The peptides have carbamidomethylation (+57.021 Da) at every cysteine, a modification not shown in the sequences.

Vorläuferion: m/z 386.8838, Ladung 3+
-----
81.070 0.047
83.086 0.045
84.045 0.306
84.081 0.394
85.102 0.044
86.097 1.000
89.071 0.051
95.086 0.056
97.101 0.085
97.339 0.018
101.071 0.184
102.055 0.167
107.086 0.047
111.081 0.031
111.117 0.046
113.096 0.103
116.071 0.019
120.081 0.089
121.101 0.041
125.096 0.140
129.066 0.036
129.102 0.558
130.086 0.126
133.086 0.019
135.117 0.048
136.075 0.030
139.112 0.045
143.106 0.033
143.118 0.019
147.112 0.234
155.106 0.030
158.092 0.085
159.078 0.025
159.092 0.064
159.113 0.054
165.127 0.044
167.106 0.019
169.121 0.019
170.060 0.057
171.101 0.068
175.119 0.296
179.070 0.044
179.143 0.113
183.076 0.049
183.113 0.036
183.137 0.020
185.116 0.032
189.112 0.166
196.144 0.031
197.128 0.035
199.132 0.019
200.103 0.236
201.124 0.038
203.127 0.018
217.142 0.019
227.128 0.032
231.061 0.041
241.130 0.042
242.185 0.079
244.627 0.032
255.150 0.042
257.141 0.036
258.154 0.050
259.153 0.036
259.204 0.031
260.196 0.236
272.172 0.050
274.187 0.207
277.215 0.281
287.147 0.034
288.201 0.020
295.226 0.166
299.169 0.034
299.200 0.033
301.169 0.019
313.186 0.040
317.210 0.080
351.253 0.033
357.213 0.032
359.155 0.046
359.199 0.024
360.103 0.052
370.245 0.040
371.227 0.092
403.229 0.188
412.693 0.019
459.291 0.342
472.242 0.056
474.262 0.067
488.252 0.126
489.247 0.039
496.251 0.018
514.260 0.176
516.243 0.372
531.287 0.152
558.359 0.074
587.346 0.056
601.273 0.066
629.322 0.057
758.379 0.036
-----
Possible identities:
1. LKDDEVAQLK (prob. 99%)
Formula: C50H87N13O18
Theoretical neutral mass: 1157.6292 Da
Explained intensity: 43%
Cleavages seen: 7 of 9
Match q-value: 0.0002
Annotated peaks: 84.05 imm(E-H2O), 84.08 imm(K-NH3), 86.10 imm(L/I), 101.07 imm(Q), 102.06 imm(E), 129.10 y1-H2O, 130.09 y1-NH3, 147.11 y1, 242.19 b2, 260.20 y2, 299.17 int(VAQ), 313.19 int(AQL), 357.21 b3, 359.16 int(KDD), 360.10 int(DDE), 370.25 y3-H2O, 371.23 y3-NH3, 459.29 y4, 472.24 b4, 558.36 y5

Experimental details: Taxon: Sus scrofa domesticus. Sample details: material: heart tissue (left ventricle); treatment: control (normobaric ventilation); extract: Triton X-100 insoluble pellet (myofilaments). Digestion protease: trypsin. Acquisition: HCD on Q Exactive.